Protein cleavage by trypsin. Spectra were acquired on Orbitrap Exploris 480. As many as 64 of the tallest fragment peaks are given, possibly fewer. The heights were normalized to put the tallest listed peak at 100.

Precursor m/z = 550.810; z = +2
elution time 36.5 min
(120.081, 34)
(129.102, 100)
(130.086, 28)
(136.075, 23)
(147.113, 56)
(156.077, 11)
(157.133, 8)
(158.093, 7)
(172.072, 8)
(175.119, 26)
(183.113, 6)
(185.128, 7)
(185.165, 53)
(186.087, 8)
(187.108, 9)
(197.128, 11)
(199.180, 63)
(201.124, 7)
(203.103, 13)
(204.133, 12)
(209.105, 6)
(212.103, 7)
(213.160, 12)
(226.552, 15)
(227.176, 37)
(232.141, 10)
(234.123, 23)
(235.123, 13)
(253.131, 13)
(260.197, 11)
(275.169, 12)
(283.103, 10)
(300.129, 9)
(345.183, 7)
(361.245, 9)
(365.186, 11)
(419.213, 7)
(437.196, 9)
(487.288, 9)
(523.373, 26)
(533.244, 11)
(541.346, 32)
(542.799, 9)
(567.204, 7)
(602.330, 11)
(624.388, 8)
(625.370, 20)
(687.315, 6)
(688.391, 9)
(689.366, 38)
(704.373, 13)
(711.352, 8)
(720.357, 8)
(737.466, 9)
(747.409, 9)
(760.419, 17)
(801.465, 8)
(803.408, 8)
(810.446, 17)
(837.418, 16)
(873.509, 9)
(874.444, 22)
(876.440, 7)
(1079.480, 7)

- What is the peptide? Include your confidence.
  LLANPNIM[+15.9949]AK (prob. 0.99)

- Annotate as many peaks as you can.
  129.102 (y1-H2O+), 130.086 (y1-NH3+), 147.113 (y1+), 199.180 (a2+), 201.124 (y2-NH3+), 227.176 (b2+), 345.183 (y6++), 365.186 (y3+), 625.370 (y6-CH4SO+), 689.366 (y6+), 803.408 (y7+), 810.446 (y8-CH4SO+), 874.444 (y8+)

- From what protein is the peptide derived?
  Type II secretory pathway, component PulD (Ferpe_1676, H9UDZ1), residues 1247 to 1256.

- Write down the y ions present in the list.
  y1, y3, y6, y7 and y8.

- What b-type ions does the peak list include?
  b2.

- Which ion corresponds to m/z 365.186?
  m/z 365.186 = y3+; the last 3 residues (MAK), charge 1+.